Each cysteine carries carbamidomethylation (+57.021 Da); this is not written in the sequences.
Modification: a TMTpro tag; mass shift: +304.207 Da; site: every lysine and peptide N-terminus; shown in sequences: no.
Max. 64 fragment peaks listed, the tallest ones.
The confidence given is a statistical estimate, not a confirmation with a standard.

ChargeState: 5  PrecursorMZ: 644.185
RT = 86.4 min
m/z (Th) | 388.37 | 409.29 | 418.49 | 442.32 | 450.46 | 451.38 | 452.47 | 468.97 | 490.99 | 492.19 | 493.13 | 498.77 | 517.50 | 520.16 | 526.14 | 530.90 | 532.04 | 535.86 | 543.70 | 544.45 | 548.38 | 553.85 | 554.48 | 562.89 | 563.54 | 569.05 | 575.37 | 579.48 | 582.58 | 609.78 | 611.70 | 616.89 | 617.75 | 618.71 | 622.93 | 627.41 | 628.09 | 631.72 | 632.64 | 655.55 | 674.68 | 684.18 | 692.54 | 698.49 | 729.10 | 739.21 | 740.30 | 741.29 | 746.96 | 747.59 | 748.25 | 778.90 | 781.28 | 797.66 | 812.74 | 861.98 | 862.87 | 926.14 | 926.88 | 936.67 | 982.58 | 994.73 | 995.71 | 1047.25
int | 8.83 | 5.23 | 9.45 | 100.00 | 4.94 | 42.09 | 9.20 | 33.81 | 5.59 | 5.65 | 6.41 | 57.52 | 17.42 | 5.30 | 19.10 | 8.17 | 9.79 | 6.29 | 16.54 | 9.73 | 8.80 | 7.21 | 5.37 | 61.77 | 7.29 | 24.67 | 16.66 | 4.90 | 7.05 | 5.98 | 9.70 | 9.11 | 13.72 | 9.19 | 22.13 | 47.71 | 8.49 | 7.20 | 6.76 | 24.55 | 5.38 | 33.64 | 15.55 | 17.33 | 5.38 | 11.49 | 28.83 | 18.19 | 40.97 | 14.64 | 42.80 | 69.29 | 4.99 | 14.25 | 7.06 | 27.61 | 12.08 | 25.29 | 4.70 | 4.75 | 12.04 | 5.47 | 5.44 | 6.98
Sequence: LVQGDQDKTEQLEQLKK (firm)
PTMs: only the fixed ones
Calculated monoisotopic mass: 3215.8872 Da
Explained intensity: 49%
Bond coverage: 11 of 16
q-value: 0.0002
Species: Homo sapiens
Observed mass: 3215.889 Da
Residues the ladder does not order: Q3-K8
Ions assigned:
b1	418.49
y2^2	442.32
y1	451.38
y1 M+1	452.47
y3^2	498.77
b2	517.50
y4^2	562.89
y5^2 or b3-18	627.41
y6^2	684.18
b8^2	746.96
y7^2	748.25
b9^2	797.66
y8^2	812.74
b10^2	861.98
b11^2	926.14
b12^2	982.58
b13^2	1047.25

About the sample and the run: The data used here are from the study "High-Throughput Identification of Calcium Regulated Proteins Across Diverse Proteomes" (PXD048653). This sample is of Homo sapiens origin. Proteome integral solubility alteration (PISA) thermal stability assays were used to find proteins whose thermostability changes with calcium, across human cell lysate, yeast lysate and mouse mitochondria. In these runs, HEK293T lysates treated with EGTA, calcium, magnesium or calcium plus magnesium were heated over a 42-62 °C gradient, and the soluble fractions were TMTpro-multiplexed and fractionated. Conditions of this sample: strain: HEK293T; material: cell lysate, soluble fraction after heating; treatment: thermal gradient 42-62 °C (PISA). The proteins had been digested by trypsin. Peptides were fragmented with CID and the spectra were recorded on Orbitrap Eclipse. Expect fragment mass errors of up to 0.5 m/z.